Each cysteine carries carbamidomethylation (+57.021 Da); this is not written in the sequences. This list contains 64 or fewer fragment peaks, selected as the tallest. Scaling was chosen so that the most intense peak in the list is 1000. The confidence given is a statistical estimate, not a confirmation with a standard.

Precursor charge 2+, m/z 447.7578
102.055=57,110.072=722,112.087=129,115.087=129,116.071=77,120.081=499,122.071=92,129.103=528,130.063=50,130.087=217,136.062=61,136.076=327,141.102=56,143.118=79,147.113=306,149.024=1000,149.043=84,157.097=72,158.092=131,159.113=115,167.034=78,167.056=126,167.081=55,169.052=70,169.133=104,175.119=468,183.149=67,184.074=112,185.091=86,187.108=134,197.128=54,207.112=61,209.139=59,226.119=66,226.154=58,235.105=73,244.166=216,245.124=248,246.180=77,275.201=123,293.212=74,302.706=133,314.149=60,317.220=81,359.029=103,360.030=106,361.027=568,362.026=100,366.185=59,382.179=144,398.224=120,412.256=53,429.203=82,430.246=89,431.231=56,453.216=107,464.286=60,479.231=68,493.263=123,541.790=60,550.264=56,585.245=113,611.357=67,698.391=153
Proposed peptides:
1) VPSFFAVK (confidence 99%)
Error: -0.0 ppm
Cleavages seen: 7 of 7
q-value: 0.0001
Order not shown by the fragments: none
Identified fragments: 120.081 (imm. F), 129.103 (y1-H2O+), 130.087 (y1-NH3+), 147.113 (y1+), 169.133 (a2+), 197.128 (b2+), 246.180 (y2+), 317.220 (y3+), 398.224 (y7++), 431.231 (b4+), 464.286 (y4+), 611.357 (y5+), 698.391 (y6+)

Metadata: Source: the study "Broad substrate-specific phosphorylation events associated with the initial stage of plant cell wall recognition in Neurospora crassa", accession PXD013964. In terms of species, the sample is from Neurospora crassa. The sample: strain: FGSC 2489; genotype: wild type; medium: Vogel's salts, pre-grown on 2% sucrose; treatment: D-xylose; dose: 2 mM; time: 2 minute; extract: IMAC phosphopeptide enrichment. The proteins underwent trypsin digestion. The measurements were made on Q Exactive.